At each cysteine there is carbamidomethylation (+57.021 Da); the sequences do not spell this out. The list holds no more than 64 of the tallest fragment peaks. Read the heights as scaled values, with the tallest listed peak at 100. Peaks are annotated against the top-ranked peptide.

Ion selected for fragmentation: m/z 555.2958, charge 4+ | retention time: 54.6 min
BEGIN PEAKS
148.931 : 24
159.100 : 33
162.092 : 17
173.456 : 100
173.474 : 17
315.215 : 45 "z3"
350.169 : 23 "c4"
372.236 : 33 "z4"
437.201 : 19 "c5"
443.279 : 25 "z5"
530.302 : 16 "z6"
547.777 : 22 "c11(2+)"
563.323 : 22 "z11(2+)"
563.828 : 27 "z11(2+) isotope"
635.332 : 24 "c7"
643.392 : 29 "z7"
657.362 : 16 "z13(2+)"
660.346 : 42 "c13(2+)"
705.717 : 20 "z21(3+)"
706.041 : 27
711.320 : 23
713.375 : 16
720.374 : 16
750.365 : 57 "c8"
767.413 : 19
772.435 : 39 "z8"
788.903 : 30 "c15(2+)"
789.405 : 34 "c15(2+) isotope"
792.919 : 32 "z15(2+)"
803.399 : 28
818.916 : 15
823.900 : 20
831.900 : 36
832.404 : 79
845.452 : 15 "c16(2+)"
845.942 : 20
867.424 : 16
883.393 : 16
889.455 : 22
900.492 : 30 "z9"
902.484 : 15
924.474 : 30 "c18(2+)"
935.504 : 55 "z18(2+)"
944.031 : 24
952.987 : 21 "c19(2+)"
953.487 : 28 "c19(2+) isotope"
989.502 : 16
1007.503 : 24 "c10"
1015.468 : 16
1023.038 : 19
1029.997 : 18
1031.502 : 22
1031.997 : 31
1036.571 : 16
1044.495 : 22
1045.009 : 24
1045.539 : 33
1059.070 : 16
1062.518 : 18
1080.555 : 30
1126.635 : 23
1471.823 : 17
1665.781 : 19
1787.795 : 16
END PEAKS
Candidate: SASSSVVDRTSKPQELSAGALK (very strong)
Elemental formula: C92H160N28O35; Calculated mass: 2217.1601 Da; Precursor mass error: -2.7 ppm; From protein: Tyrosine-protein phosphatase non-receptor type 12 (Ptpn12, P35831); Protein positions: 465-486; Species: Mus musculus; Measured neutral mass: 2217.154 Da; Residues the ladder does not order: A2-S4, K12-P13, A20-K22

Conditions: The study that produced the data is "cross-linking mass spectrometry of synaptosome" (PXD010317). The sample under study is from Mus musculus. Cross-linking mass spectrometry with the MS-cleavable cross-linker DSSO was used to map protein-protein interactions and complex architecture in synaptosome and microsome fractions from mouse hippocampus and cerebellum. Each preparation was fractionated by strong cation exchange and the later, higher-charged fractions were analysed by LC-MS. Conditions of this sample: run type: fraction series; strain: C57BL/6; material: cerebellum; extract: synaptosome fraction; treatment: DSSO cross-linking; fraction: SCX fraction 17. Cleavage enzyme: trypsin. Instrument and fragmentation method: LTQ Orbitrap Elite, ETD.